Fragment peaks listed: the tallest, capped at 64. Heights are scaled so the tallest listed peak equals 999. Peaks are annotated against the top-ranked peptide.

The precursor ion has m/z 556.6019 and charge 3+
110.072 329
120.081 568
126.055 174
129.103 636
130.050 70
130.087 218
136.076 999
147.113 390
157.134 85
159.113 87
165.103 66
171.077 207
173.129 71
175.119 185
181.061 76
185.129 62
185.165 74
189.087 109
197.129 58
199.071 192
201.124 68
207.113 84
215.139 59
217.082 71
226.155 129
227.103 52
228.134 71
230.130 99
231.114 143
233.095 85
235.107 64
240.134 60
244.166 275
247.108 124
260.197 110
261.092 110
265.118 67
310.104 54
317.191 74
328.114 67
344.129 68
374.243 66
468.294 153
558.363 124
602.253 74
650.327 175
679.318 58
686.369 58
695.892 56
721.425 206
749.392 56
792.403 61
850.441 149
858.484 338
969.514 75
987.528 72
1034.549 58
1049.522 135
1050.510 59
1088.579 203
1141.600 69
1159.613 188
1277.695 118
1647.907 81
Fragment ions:
y_1 +K: 147.113
y_2 +L: 260.197
y_3 +N: 374.243
y_4(2+) +L: 244.166
y_5 +A: 558.363
y_6 +Y: 721.425
y_7 +H: 858.484
y_8 +E: 987.528
y_9 +T: 1088.579
y_10 +A: 1159.613
b_2 +ES: 217.082
y_1-18: 129.103
y_1-17: 130.087
y_8-18: 969.514
y_10-18: 1141.600
b_2-18: 199.071
b_3-18: 328.114
a_2: 189.087
int. AL-28: 157.134
int. AL: 185.129
int. YA-28: 207.113
int. LN: 228.134
int. YA: 235.107
immonium H: 110.072
immonium Y: 136.076
Peptide matches:
1. ESEYATEHYALNLK (confidence 0.99)
PTMs: none | Elemental formula: C74H110N18O26 | Monoisotopic mass: 1666.7839 Da | Precursor mass error: +0.0 ppm | Share of listed intensity explained: 55% | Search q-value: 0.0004 | Protein: Ets DNA-binding protein pokkuri (LOC118282056, A0A2H1VVT5) | Position in protein: 454-467 | Organism: Spodoptera frugiperda

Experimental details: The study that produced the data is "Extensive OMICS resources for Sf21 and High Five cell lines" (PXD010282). Species listed for the study: Spodoptera frugiperda and Trichoplusia ni. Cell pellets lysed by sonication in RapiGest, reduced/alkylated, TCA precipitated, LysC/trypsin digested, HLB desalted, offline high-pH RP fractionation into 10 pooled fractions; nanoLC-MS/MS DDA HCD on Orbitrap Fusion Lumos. For digestion, trypsin was used. Charge deconvolution was applied to those fragments whose charge was readable.